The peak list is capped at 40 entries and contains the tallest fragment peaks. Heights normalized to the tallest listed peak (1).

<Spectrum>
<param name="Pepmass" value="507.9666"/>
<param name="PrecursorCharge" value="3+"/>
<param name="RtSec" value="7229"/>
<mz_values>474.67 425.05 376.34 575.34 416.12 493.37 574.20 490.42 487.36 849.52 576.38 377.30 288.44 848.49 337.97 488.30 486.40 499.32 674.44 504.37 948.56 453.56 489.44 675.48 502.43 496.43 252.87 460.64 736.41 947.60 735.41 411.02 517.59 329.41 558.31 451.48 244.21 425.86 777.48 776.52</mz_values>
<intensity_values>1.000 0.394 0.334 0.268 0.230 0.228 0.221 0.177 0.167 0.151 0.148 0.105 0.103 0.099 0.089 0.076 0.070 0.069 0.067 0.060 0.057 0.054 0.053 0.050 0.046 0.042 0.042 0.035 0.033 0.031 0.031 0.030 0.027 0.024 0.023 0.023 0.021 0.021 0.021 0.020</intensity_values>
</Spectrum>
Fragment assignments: 376.34 is y1; 504.37 is y2; 252.87 is y2++; 575.34 is y3; 288.44 is y3++; 674.44 is y4; 337.97 is y4++; 735.41 is b4; 848.49 is b5; 425.05 is b5++; 947.60 is b6; 474.67 is b6++; 574.20 is b8++; 486.40 is y2-H2O; 487.36 is y2-NH3
Likeliest peptide: [TMT6plex]-FPC[Carbamidomethyl]TLVAQK[TMT6plex] (prob. 99%)
Modifications: a TMT 6/10/11-plex tag on the N-terminus, carbamidomethylation on C3 and a TMT 6/10/11-plex tag on K9; Molecular formula: C64[13C]8H118N14[15N]2O17S; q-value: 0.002; Residues the ladder does not order: F1-T4

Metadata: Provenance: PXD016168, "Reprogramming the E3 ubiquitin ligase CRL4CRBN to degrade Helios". The sample was sourced from Homo sapiens. Sample conditions: run type: fraction series; strain: Jurkat; material: cells; health: T-cell acute lymphoblastic leukemia cell line; time: 4 hours; tmt channels: vehicle (DMSO) x3, ALV1 1 µM, ALV2 1 µM; fraction: 21. The proteins underwent trypsin digestion. Spectra were recorded on Orbitrap Fusion Lumos using CID fragmentation. The fragment scans are low resolution (about ±0.5 m/z).